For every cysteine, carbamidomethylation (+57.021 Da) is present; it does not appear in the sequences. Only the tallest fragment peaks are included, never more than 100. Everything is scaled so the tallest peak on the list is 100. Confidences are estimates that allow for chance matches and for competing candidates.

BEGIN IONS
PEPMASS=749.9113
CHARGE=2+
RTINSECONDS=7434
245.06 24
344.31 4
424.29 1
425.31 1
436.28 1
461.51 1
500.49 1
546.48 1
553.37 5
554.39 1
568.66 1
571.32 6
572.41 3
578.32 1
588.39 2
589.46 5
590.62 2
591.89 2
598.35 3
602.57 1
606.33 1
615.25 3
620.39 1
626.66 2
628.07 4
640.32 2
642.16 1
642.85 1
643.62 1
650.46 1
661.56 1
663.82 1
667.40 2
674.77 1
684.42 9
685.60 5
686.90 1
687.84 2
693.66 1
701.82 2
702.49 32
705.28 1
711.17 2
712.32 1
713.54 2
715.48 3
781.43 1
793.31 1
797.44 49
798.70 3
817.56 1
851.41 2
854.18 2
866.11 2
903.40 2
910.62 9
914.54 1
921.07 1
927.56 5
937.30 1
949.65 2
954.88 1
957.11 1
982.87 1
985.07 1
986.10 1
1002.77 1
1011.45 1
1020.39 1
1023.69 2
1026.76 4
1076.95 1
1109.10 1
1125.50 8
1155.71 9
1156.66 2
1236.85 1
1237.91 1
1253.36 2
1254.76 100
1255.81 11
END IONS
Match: FLLSQLPQVEVPE
Est. probability: 99%
Could also be: none
PTMs: none
Elemental formula: C70H111N15O21
Theoretical neutral mass: 1497.8079 Da
Explained intensity: 72%
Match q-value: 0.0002
Order not fixed by the main ion series: F1-L3, S4-Q5, P7-Q8, P12-E13
Ion assignments:
y2 245.06
y3 344.31
y7 797.44
y10 1125.50
b5 589.46
b6 702.49
b8 927.56
b9 1026.76
b10 1155.71
b11 1254.76
b5-18 571.32
b6-18 684.42
y8 or b8-17 910.62
b5 M+1 590.62
b10 M+1 1156.66
b11 M+1 1255.81

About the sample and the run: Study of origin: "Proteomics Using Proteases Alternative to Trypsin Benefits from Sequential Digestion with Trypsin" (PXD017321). Sample from Schizosaccharomyces pombe OY26. Cells lysed in RIPA with protease inhibitors, short in-gel run on 4-12% Bis-Tris gel, reduction/alkylation, in-gel digestion (AspN or GluC, 16 h), C18 StageTip desalting; nanoLC C18 110 min gradient, Orbitrap Elite, top-20 CID in ion trap. Experimental condition: strain: oy26; material: whole cell lysate; extract: in-gel digest with GluC. Protease: Glu-C. Mass spectrometer: LTQ Orbitrap Elite. Fragmentation method: CID. Fragment m/z values are accurate only to about 0.5.